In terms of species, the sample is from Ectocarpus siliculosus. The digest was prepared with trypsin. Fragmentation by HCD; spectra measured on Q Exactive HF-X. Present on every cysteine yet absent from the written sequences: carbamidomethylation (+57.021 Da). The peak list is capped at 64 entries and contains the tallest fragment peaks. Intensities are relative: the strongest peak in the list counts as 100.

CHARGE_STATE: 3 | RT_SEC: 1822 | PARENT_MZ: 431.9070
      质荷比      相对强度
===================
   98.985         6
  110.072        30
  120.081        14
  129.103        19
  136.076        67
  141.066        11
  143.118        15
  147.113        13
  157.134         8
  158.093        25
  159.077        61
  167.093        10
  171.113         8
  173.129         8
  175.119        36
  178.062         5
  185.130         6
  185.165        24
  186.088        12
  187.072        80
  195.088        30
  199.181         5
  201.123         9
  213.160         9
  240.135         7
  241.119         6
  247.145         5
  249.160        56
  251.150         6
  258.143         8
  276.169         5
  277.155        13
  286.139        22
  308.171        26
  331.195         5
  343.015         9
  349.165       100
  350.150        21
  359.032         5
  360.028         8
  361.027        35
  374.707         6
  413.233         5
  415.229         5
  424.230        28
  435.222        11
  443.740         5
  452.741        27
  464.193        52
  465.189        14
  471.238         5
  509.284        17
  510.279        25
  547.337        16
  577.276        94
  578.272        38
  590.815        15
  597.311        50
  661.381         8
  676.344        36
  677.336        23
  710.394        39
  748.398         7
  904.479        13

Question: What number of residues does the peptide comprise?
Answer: 11 residues in total.

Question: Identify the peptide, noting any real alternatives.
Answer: IYIGHLSPHTR
Reliability: 99%

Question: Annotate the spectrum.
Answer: 110.072 imm(H), 136.076 imm(Y), 158.093 y1-NH3, 175.119 y1, 249.160 a2, 276.169 y2, 277.155 b2, 308.171 internal IGH, 415.229 y7-H2O(2+), 424.230 y7(2+), 443.740 y8-H2O(2+), 452.741 y8(2+), 471.238 internal YIGH, 509.284 y9(2+), 510.279 y4, 590.815 y10(2+), 597.311 y5, 710.394 y6, 904.479 y8

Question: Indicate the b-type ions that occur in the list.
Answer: b2.